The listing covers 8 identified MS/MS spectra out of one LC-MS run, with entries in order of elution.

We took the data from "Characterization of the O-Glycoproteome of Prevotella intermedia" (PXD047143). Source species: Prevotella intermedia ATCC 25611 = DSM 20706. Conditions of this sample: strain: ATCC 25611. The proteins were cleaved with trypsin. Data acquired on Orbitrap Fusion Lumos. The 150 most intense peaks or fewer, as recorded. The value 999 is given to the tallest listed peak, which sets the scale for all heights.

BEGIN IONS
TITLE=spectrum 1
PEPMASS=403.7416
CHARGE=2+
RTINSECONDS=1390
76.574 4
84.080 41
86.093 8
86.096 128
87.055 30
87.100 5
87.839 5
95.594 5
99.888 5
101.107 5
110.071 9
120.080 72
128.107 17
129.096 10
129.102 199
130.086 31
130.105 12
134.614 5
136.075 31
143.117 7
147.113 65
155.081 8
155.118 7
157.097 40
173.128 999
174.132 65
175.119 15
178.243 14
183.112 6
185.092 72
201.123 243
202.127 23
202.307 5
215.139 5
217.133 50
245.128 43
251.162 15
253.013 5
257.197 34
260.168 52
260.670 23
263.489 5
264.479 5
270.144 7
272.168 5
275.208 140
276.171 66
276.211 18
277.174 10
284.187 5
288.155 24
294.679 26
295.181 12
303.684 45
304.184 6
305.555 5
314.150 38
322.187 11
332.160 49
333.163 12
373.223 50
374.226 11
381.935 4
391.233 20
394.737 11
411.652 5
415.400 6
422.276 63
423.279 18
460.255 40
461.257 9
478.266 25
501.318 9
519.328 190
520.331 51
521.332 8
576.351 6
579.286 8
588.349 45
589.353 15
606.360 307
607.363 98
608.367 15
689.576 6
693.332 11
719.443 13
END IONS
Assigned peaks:
y1	147.113
y2	275.208
y3	422.276
y4	519.328
y4^2+	260.168
y5	606.360
y5^2+	303.684
y6	719.443
b2	201.123
b3	288.155
y1-H2O	129.102
y1-NH3	130.086
y2-H2O	257.197
y4-H2O	501.318
y5-H2O	588.349
y5-H2O^2+	294.679
b2-H2O	183.112
b3-H2O	270.144
a2	173.128
prec-H2O^2+	394.737
internal SP-CO	157.097
internal SP	185.092
internal PF-CO	217.133
internal PF	245.128
internal FK	276.171
internal SPF-H2O	314.150
internal SPF	332.160
internal PFK	373.223
internal SPFK	460.255
K-NH3 immonium	84.080
L/I immonium	86.096
K immonium	101.107
F immonium	120.080
L/I immonium M+1	87.100
y1-H2O M+1	130.105
a2 M+1	174.132
b2 M+1	202.127
y4^2+ M+1	260.670
y2 M+1	276.211
internal FK M+1	277.174
y5-H2O^2+ M+1	295.181
y5^2+ M+1	304.184
internal SPF M+1	333.163
internal PFK M+1	374.226
y3 M+1	423.279
internal SPFK M+1	461.257
y4 M+1	520.331
y4 M+2	521.332
y5-H2O M+1	589.353
y5 M+1	607.363
y5 M+2	608.367
Candidate peptides:
* SLSPFKK | near certain

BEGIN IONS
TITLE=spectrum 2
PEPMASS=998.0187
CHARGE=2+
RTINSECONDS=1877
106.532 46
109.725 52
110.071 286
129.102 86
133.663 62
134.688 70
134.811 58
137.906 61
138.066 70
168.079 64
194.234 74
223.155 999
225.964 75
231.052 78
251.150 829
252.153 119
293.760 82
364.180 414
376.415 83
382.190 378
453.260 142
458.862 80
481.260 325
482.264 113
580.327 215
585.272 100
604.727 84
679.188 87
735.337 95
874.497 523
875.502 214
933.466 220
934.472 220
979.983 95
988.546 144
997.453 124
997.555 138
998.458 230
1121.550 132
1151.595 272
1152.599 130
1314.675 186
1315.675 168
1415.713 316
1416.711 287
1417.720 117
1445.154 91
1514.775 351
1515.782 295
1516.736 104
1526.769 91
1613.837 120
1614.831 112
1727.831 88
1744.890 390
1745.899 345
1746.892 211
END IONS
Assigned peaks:
y9	874.497
y10	988.546
y11	1151.595
y12	1314.675
y13	1415.713
y14	1514.775
y15	1613.837
y16	1744.890
b2	251.150
b3	382.190
b4	481.260
b5	580.327
b9	1121.550
y1-H2O	129.102
y16-NH3	1727.831
b3-H2O	364.180
a2	223.155
H immonium	110.071
b2 M+1	252.153
b4 M+1	482.264
y9 M+1	875.502
y11 M+1	1152.599
y12 M+1	1315.675
y13 M+1	1416.711
y13 M+2	1417.720
y14 M+1	1515.782
y15 M+1	1614.831
y16 M+1	1745.899
y16 M+2	1746.892
Candidate peptides:
* HIMVVTYYNPSSGTGIKK | very likely

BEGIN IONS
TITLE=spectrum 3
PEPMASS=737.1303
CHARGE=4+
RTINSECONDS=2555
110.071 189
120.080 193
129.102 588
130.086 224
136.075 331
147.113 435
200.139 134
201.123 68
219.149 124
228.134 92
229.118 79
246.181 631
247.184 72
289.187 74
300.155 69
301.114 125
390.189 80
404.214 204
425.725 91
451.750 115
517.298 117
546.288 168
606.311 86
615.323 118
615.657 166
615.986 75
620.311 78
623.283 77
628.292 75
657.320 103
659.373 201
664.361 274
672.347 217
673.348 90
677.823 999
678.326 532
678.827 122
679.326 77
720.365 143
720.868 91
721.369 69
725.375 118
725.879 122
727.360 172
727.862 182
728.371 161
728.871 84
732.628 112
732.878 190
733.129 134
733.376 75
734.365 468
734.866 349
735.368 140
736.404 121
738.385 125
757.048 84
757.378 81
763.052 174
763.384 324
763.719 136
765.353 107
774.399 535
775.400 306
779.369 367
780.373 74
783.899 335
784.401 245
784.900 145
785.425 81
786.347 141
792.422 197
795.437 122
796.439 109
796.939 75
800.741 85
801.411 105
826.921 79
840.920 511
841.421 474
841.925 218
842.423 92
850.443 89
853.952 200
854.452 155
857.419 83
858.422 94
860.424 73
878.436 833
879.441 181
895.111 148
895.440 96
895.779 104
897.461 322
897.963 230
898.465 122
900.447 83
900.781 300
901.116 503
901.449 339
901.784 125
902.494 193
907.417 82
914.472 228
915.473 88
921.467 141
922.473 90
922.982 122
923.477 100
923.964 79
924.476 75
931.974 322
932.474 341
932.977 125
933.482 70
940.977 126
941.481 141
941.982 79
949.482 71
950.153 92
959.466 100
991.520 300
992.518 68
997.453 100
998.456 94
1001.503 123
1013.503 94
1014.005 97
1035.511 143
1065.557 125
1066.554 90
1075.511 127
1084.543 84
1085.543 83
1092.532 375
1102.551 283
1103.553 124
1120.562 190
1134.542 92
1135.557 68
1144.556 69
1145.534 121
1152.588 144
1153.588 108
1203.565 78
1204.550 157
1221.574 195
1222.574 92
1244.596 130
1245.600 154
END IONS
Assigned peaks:
y1	147.113
y2	246.181
y5	546.288
y6	659.373
y7	774.399
y8	902.494
y8^2+	451.750
y9	1065.557
y10	1152.588
y15^2+	853.952
y16^3+	615.323
y25^3+	949.482
b6	672.347
b7	785.425
b8	914.472
b9	1001.503
b10	1102.551
b11^2+	620.311
b12^2+	677.823
b13^2+	734.365
b14^2+	783.899
b15^2+	840.920
b16^2+	897.461
b17^2+	940.977
b20^3+	763.052
b21^3+	800.741
b24^3+	900.781
y1-H2O	129.102
y1-NH3	130.086
b10-H2O	1084.543
b17-H2O^2+	931.974
b18-H2O^2+	1013.503
a2	219.149
prec-H2O^4+	732.628
prec-NH3^4+	732.878
internal NL-CO	200.139
internal LS	201.123
internal NL	228.134
internal DI	229.118
internal DIA	300.155
internal AND	301.114
H immonium	110.071
F immonium	120.080
Y immonium	136.075
y2 M+1	247.184
y16^3+ M+1	615.657
b6 M+1	673.348
b12^2+ M+1	678.326
b12^2+ M+2	678.827
b12^2+ M+3	679.326
prec-NH3^4+ M+1	733.129
prec-NH3^4+ M+2	733.376
b13^2+ M+1	734.866
b13^2+ M+2	735.368
b20^3+ M+1	763.384
b20^3+ M+2	763.719
y7 M+1	775.400
b14^2+ M+1	784.401
b14^2+ M+2	784.900
b15^2+ M+1	841.421
b15^2+ M+2	841.925
b15^2+ M+3	842.423
y15^2+ M+1	854.452
b16^2+ M+1	897.963
b16^2+ M+2	898.465
b24^3+ M+1	901.116
b24^3+ M+2	901.449
b24^3+ M+3	901.784
b8 M+1	915.473
b17-H2O^2+ M+1	932.474
b17-H2O^2+ M+2	932.977
b17-H2O^2+ M+3	933.482
b17^2+ M+1	941.481
b17^2+ M+2	941.982
b18-H2O^2+ M+1	1014.005
y9 M+1	1066.554
b10-H2O M+1	1085.543
b10 M+1	1103.553
y10 M+1	1153.588
Candidate peptides:
* VFGRPDIESTHDIVNLSYKDIANDVK | near certain

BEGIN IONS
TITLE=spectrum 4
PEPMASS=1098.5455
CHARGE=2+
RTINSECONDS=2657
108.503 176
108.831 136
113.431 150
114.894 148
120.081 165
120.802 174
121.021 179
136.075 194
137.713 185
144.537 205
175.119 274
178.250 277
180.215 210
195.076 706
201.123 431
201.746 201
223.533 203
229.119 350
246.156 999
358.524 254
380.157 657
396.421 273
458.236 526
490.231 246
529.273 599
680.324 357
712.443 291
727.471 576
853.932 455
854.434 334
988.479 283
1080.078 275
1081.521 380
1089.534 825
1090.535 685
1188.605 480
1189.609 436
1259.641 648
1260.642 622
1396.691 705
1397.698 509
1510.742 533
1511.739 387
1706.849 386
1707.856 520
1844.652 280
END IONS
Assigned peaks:
y1	175.119
y2	246.156
y4	458.236
y5	529.273
y9	988.479
y10	1089.534
y11	1188.605
y12	1259.641
y13	1396.691
y14	1510.742
y16	1706.849
y16^2+	853.932
b2	229.119
b4	490.231
a2	201.123
F immonium	120.081
y16^2+ M+1	854.434
y10 M+1	1090.535
y11 M+1	1189.609
y12 M+1	1260.642
y13 M+1	1397.698
y14 M+1	1511.739
y16 M+1	1707.856
Candidate peptides:
* DIFNPVNHAVTSQMIAPDAR | near certain

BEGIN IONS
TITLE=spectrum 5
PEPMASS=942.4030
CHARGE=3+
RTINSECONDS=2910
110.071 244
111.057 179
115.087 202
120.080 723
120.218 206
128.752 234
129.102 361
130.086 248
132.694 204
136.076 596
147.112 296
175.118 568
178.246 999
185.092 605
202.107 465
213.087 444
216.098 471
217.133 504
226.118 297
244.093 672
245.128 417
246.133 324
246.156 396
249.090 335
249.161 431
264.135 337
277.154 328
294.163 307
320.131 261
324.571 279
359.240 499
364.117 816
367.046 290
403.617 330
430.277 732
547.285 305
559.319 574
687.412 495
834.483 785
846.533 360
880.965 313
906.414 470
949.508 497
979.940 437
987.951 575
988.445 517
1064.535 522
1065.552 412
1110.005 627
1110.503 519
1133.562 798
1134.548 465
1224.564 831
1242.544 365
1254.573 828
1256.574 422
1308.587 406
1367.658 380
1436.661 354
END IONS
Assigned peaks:
y1	175.118
y2	246.156
y3	359.240
y4	430.277
y5	559.319
y6	687.412
y7	834.483
y8	949.508
y9	1064.535
y10	1224.564
y16^2+	906.414
y17^2+	987.951
y19^2+	1110.005
b2	244.093
a2	216.098
internal TM[Oxidation]D	364.117
F immonium	120.080
Y immonium	136.076
y17^2+ M+1	988.445
y19^2+ M+1	1110.503
Candidate peptides:
* NETM[Oxidation]DPFYGTSNDIC[Carbamidomethyl]DDFKEALAR | near certain

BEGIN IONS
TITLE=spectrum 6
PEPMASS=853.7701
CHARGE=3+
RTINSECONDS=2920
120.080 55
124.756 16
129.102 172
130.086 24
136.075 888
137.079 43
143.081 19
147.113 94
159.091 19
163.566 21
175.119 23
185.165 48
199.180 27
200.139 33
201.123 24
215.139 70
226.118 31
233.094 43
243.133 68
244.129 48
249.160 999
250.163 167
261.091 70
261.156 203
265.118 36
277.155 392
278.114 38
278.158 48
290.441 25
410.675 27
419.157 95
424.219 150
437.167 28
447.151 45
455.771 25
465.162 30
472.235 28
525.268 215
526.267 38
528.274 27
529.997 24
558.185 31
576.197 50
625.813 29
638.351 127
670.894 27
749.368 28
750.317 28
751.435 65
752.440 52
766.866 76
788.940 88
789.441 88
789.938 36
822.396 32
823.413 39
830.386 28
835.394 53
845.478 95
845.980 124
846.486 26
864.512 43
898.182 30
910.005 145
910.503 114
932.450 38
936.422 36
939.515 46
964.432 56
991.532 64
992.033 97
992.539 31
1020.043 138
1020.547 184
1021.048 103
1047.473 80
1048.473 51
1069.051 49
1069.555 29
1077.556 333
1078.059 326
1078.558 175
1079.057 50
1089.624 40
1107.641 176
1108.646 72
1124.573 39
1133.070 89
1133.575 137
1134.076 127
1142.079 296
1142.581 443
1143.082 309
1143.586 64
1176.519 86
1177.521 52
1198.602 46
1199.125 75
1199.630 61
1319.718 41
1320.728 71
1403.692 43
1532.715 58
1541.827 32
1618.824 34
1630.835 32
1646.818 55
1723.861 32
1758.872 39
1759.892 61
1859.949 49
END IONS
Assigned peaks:
y1	147.113
y2	261.156
y3	424.219
y4	525.268
y5	638.351
y6	751.435
y7	864.512
y12	1320.728
y15^2+	845.980
y17^2+	992.033
y19^2+	1077.556
y20^2+	1142.079
b2	277.155
y1-H2O	129.102
y1-NH3	130.086
y2-NH3	244.129
y19-NH3^2+	1069.051
y20-H2O^2+	1133.070
y20-NH3^2+	1133.575
b8-H2O	964.432
b21-NH3^2+	1198.602
a2	249.160
internal IT	215.139
internal LE	243.133
internal TY	265.118
internal YN	278.114
Y immonium	136.075
Y immonium M+1	137.079
a2 M+1	250.163
b2 M+1	278.158
y4 M+1	526.267
y6 M+1	752.440
y15^2+ M+1	846.486
y17^2+ M+1	992.539
y19-NH3^2+ M+1	1069.555
y19^2+ M+1	1078.059
y19^2+ M+2	1078.558
y19^2+ M+3	1079.057
y20-NH3^2+ M+1	1134.076
y20^2+ M+1	1142.581
y20^2+ M+2	1143.082
y20^2+ M+3	1143.586
Candidate peptides:
* YLENGYEITRPNGSTLLLTYNK | near certain

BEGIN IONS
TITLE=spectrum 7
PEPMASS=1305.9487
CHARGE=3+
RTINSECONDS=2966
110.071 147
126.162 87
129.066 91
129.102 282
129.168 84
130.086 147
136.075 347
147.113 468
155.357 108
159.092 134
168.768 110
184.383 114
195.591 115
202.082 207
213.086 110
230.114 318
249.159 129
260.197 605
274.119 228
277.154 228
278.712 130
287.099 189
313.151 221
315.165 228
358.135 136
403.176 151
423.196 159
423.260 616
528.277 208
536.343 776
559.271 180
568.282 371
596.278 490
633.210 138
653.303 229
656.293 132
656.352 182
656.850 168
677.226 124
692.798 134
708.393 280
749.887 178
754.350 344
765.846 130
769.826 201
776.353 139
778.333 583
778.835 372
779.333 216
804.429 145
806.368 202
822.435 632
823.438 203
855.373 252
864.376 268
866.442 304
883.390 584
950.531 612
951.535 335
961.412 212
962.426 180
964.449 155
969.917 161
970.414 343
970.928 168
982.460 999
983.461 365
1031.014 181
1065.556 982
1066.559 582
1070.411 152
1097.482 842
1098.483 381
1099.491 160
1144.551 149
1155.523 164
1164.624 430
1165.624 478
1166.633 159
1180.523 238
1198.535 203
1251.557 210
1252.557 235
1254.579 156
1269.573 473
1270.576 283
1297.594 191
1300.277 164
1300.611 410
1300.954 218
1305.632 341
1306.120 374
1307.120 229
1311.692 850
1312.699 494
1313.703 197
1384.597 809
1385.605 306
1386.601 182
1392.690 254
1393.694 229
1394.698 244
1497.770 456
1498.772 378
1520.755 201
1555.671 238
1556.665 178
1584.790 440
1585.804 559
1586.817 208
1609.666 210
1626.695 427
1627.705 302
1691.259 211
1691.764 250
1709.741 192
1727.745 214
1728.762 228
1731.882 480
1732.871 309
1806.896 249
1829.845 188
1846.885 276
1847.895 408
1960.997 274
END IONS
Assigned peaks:
y1	147.113
y2	260.197
y3	423.260
y4	536.343
y6	708.393
y7	822.435
y8	950.531
y9	1065.556
y10	1164.624
y11	1311.692
y11^2+	656.352
y12	1497.770
y13	1584.790
y14	1731.882
y14^2+	866.442
y15	1846.885
y17^2+	1031.014
b2	202.082
b3	315.165
b6	596.278
b7	653.303
b8	754.350
b9	883.390
b10	982.460
b11	1097.482
b12	1198.535
b13	1269.573
b14	1384.597
b14^2+	692.798
b16	1555.671
b16^2+	778.333
b17	1626.695
b18	1727.745
b18^2+	864.376
y1-H2O	129.102
y1-NH3	130.086
y7-H2O	804.429
b10-H2O	964.449
b12-H2O	1180.523
b13-H2O	1251.557
b16-NH3^2+	769.826
b17-NH3	1609.666
b18-H2O	1709.741
b18-H2O^2+	855.373
b20-H2O^2+	969.917
b20-NH3^2+	970.414
a6	568.282
prec-NH3^3+	1300.277
internal GA	129.066
internal TQ	230.114
internal IY-CO	249.159
internal SW	274.119
internal IY	277.154
internal DNG	287.099
internal ADNG	358.135
H immonium	110.071
Y immonium	136.075
W immonium	159.092
y11^2+ M+1	656.850
b16^2+ M+1	778.835
b16^2+ M+2	779.333
y7 M+1	823.438
y8 M+1	951.535
b10 M+1	983.461
y9 M+1	1066.559
b11 M+1	1098.483
b11 M+2	1099.491
y10 M+1	1165.624
y10 M+2	1166.633
b13-H2O M+1	1252.557
b13 M+1	1270.576
prec-NH3^3+ M+1	1300.611
prec-NH3^3+ M+2	1300.954
y11 M+1	1312.699
y11 M+2	1313.703
b14 M+1	1385.605
b14 M+2	1386.601
y12 M+1	1498.772
b16 M+1	1556.665
y13 M+1	1585.804
y13 M+2	1586.817
b17 M+1	1627.705
b18 M+1	1728.762
y15 M+1	1847.895
Candidate peptides:
* NSLSGHGTEVDTADNGATQTLDFSWFVDKNGDIYIK | near certain

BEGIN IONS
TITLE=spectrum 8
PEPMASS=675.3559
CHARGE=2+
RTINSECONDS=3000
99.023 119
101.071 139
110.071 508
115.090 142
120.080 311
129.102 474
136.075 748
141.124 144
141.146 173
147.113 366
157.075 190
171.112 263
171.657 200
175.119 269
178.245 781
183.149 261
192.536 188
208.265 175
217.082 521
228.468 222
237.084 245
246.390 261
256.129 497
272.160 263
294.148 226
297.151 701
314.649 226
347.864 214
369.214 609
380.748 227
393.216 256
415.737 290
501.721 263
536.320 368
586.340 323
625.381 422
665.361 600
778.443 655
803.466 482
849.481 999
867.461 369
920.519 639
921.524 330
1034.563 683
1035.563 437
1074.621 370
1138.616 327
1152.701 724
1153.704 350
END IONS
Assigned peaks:
y1	175.119
y4	536.320
y5	665.361
y6	778.443
y7	849.481
y8	920.519
y9	1034.563
b2	217.082
F immonium	120.080
y8 M+1	921.524
y9 M+1	1035.563
Candidate peptides:
* TDVNAAIEFLTR | near certain
Apparently also in the isolation window: LPSALFVIDVM[Oxidation]K, charge 2, m/z 674.88; its peaks: y1 147.113, y2 294.148, b4 369.214, y3 393.216, y7 867.461, y10 1138.616